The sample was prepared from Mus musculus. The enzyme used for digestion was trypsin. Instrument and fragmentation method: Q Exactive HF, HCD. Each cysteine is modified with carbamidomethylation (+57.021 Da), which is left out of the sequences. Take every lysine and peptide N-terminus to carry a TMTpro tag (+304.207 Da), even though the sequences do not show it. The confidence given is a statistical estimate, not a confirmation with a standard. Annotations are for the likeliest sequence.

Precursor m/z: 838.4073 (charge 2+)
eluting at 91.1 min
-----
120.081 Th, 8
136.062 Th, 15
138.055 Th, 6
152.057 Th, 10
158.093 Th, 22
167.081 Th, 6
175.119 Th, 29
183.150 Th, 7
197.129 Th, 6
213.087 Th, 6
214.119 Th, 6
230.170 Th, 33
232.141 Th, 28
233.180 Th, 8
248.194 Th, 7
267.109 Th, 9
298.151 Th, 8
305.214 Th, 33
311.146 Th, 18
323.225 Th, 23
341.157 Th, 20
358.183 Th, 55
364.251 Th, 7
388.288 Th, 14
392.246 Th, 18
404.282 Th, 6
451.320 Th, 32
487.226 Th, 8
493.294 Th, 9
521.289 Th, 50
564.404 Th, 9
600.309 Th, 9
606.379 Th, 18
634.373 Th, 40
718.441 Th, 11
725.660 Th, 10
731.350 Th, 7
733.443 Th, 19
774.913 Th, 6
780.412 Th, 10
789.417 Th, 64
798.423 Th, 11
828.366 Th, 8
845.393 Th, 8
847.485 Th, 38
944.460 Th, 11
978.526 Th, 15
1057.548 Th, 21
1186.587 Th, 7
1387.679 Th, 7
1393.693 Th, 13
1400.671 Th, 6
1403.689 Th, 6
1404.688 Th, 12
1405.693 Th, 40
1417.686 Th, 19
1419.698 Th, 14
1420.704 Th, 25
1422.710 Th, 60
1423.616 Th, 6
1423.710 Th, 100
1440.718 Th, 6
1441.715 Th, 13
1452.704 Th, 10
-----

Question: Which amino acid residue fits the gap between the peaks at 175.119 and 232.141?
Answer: gap=57.022; residue=glycine (G); residue mass=57.021

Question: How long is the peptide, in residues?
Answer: Residues: 12.

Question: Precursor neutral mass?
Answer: Result 1674.800 Da; calc: (m/z − 1.00728) × 2.

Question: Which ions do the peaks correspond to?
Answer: 175.119 [y1 +R], 232.141 [y2 +G], 392.246 [b1 +S], 521.289 [b2 +E], 634.373 [b3 +I], 733.443 [b4 +V], 847.485 [b5 +N], 978.526 [b6 +M], 158.093 [y1-NH3], 358.183 [y4-H3PO4], 487.226 [y5-H3PO4], 600.309 [y6-H3PO4], 731.350 [y7-H3PO4], 845.393 [y8-H3PO4], 944.460 [y9-H3PO4], 1057.548 [y10-H3PO4], 1186.587 [y11-H3PO4], 364.251 [a1], 493.294 [a2], 606.379 [a3], 789.417 [precursor-H3PO4(2+)], 214.119 [int VN], 305.214 [intact tag]

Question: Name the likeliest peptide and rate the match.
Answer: SEIVNMLEGS[+79.9663]GR
Match confidence: secure
Close rivals: none in contention

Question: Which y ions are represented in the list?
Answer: y1 and y2.

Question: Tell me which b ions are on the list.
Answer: b1, b2, b3, b4, b5 and b6.

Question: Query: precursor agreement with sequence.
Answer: Calculation gives m/z 838.4059, hence an error of +1.7 ppm.

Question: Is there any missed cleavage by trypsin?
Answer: No site was missed.